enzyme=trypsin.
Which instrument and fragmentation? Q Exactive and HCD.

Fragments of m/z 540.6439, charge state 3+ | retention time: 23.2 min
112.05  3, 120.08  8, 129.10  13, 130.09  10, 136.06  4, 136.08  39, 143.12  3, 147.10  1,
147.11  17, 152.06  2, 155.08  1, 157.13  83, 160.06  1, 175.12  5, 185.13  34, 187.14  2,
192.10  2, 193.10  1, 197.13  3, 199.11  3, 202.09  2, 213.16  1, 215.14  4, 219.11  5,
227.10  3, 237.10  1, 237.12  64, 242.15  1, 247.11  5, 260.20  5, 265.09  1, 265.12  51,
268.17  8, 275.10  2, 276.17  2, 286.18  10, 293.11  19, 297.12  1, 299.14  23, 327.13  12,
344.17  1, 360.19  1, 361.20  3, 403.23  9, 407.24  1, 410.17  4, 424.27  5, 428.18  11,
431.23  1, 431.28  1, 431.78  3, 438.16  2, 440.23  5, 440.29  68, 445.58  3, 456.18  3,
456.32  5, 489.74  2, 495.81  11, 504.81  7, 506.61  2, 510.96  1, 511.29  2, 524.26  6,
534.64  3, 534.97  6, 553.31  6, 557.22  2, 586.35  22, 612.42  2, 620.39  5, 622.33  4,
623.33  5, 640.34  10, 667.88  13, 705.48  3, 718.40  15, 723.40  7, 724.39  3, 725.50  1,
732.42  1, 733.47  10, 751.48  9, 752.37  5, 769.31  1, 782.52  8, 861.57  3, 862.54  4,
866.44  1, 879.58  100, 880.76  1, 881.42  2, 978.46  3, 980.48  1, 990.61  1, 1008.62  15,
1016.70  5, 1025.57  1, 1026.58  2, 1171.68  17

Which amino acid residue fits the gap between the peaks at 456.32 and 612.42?
Measured gap 156.10 versus residue mass 156.10: a match to arginine (R).

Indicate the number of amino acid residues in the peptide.
A total of 14 residues.

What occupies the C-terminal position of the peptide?
K (lysine).

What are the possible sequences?
ALTYYEPGLRPVLK (99%)

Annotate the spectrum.
879.58	y8+
157.13	a2+
440.29	y8++
237.12	int TY-CO
265.12	int TY
136.08	imm. Y
185.13	b2+
299.14	int YY-CO
586.35	y10++
293.11	int YE
147.11	y1+
1171.68	y10+
718.40	y12++
1008.62	y9+
129.10	y1-H2O+
667.88	y11++
327.13	int YY
428.18	int TYY
495.81	y9-H2O++
286.18	b3+
130.09	y1-NH3+
268.17	b3-H2O+
782.52	y7+
504.81	y9++
534.97	prec-NH3+++
260.20	y2+
456.32	y4+
247.11	int TY-H2O
620.39	int PGLRPV
424.27	int PGLR
622.33	b11-H2O++
862.54	y8-NH3+
410.17	int TYY-H2O
215.14	int LT
227.10	int EP
445.58	y11+++
197.13	int PV
456.18	int YYE
199.11	int EP-CO
534.64	prec-H2O+++
612.42	y5+
187.14	int LT-CO
557.22	int TYYE
275.10	int YE-H2O
438.16	int YYE-H2O
990.61	y9-H2O+
431.23	b4-H2O+
725.50	y6+
213.16	int VL
155.08	int PG